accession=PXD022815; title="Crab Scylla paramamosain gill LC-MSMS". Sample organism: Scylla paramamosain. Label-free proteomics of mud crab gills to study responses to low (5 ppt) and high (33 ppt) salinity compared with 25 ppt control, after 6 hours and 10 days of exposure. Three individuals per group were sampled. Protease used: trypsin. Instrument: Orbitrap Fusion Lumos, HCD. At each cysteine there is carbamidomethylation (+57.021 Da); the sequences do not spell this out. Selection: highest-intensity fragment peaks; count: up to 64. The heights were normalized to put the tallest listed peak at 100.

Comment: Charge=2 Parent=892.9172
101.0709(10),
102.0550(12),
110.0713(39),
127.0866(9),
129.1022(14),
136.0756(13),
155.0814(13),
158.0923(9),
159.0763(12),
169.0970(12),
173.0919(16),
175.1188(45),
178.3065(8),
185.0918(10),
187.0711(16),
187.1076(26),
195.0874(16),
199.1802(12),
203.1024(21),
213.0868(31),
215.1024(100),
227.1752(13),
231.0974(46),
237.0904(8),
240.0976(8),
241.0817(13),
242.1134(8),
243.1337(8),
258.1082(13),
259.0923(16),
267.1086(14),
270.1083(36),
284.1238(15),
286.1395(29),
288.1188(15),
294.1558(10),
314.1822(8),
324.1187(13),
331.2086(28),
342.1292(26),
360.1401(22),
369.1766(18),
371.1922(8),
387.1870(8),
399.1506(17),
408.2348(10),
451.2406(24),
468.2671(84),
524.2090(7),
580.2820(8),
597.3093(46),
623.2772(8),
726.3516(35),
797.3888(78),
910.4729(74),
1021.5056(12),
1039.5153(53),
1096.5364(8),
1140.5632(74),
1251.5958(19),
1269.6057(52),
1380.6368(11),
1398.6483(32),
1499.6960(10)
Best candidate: VDATEETELAEEHGVR
ID confidence: secure, 99%
Theoretical neutral mass: 1783.8224 Da
Protein match: Protein disulfide-isomerase (O3P69_013689, A0AAW0SPC2)
Protein's organism: Scylla paramamosain
Neutral mass: 1783.820 Da
Order not fixed by the main ion series: V1-D2, G14-V15
Explained peaks:
- y1+, 175.1188
- y3+, 331.2086
- y4+, 468.2671
- y5+, 597.3093
- y6+, 726.3516
- y7+, 797.3888
- y8+, 910.4729
- y9+, 1039.5153
- y10+, 1140.5632
- y11+, 1269.6057
- y12+, 1398.6483
- y13+, 1499.6960
- b2+, 215.1024
- b3+, 286.1395
- b4+, 387.1870
- y1-NH3+, 158.0923
- y3-NH3+, 314.1822
- y4-NH3+, 451.2406
- y5-NH3+, 580.2820
- y9-H2O+, 1021.5056
- y11-H2O+, 1251.5958
- y12-H2O+, 1380.6368
- b4-H2O+, 369.1766
- a2+, 187.1076
- int AT-H2O, 155.0814
- int DA-CO, 159.0763
- int AT, 173.0919
- int DA, 187.0711
- int HG, 195.0874
- int TE-CO, 203.1024
- int TE-H2O, 213.0868
- int TE, 231.0974
- int EE-H2O, 241.0817
- int EL, 243.1337
- int EE, 259.0923
- int EH, 267.1086
- int DAT-H2O, 270.1083
- int DAT, 288.1188
- int HGV, 294.1558
- int TEE-H2O, 342.1292
- int TEE, 360.1401
- immonium E, 102.0550
- immonium H, 110.0713